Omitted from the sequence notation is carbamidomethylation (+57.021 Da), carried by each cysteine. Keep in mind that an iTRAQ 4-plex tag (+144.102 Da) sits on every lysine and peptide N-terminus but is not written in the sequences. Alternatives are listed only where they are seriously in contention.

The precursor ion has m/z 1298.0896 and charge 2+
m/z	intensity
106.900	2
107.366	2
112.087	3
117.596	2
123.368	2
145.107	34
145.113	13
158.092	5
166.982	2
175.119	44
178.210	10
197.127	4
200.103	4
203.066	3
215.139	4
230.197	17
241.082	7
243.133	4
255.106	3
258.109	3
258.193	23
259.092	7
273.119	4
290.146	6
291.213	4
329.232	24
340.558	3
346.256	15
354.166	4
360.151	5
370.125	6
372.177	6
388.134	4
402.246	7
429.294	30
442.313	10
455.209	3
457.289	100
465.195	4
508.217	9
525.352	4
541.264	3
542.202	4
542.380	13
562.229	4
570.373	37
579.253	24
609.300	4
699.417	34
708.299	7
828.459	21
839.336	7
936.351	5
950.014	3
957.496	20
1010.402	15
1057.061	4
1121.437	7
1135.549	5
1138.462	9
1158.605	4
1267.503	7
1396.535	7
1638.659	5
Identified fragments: imm. R-NH3 = 112.087, y1-NH3 = 158.092, y1 = 175.119, internal-AQ = 200.103, internal-SD = 203.066, internal-LE-CO = 215.139, a1 = 230.197, internal-EE-H2O = 241.082, internal-LE = 243.133, internal-EQ = 258.109, b1 = 258.193, internal-EE = 259.092, y2-NH3 = 273.119, y2 = 290.146, b2 = 329.232, internal-LEE-H2O = 354.166, y3-NH3 = 360.151, internal-EEE-H2O = 370.125, internal-LEE = 372.177, internal-EEE = 388.134, a3 = 429.294, b3 = 457.289, y4 = 508.217, a4 = 542.380, y5-NH3 = 562.229, b4 = 570.373, y5 = 579.253, b5 = 699.417, y6 = 708.299, b6 = 828.459, y7 = 839.336, y8-NH3 = 936.351, b7 = 957.496, y9 = 1010.402, y10-NH3 = 1121.437, y10 = 1138.462, y11 = 1267.503, y12 = 1396.535, y14 = 1638.659
First choice: IAQLEEELEEEQGNMEAMSDR
Match probability: 0.99
Alternatives: none found
Elemental formula: C102[13C]3H171N28[15N]O43S2 | Error: +1.9 ppm | Share of listed intensity explained: 78% | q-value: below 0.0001 | From protein: Myosin-11 (Myh11, O08638) | Precursor neutral mass: 2594.165 Da | Stretches of unproven order: L8-E9, G13-N14, M18-S19

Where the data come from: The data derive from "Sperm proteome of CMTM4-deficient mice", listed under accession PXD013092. The analysed material came from Mus musculus. Experimental condition: material: sperm; itraq mix: Cmtm4 knockout and wild type. The peptides come from proteins digested with trypsin. The instrument in this experiment was Q Exactive.